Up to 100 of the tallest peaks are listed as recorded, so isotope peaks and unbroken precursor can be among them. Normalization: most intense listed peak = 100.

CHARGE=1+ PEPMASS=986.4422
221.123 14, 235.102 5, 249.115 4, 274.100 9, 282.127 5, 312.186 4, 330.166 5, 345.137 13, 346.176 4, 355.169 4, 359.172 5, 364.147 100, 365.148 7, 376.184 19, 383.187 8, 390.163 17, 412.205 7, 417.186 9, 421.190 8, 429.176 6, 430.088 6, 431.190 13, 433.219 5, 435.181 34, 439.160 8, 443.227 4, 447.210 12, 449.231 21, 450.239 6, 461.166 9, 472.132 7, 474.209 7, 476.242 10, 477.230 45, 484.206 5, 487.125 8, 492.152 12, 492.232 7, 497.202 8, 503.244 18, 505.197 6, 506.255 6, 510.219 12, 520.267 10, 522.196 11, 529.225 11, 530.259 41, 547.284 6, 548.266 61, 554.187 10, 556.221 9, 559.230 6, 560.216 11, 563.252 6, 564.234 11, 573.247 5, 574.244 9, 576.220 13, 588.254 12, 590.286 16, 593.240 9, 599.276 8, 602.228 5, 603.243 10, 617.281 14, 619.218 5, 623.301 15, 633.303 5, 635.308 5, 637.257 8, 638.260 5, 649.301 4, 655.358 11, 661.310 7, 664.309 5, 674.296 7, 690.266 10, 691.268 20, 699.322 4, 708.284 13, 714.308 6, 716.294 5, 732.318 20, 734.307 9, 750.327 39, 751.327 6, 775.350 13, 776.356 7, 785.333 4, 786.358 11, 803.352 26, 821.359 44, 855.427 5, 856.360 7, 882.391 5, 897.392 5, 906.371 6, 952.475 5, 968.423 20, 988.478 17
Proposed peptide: TFDIASDAF
Match confidence: almost certain, 99%
PTMs: none; Elemental formula: C45H63N9O16; Precursor error: -4.4 ppm; Matched intensity: 46%; Backbone bonds with an ion: 7 of 8; Neutral mass: 985.435 Da; Stretches of unproven order: T1-F2
What each peak is:
221.123  a2
249.115  b2
274.100  int. ASD
345.137  int. ASDA
364.147  b3
365.148  b3 iso1
376.184  int. FDI
449.231  a4
450.239  a4 iso1
477.230  b4
510.219  y5
520.267  a5
530.259  b5-H2O
548.266  b5
617.281  b6-H2O
623.301  y6
635.308  b6
732.318  b7-H2O
750.327  b7
751.327  b7 iso1
803.352  b8-H2O
821.359  b8
968.423  precursor-H2O

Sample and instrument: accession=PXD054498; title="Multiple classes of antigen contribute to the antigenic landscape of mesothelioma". The sample is from Homo sapiens. Experimental condition: material: pleural effusion cells; clinical group: epithelioid malignant pleural mesothelioma; extract: HLA class I peptides (W6/32 immunoprecipitation). Undigested sample; no protease applied. Spectra from Bruker Daltonics timsTOF series.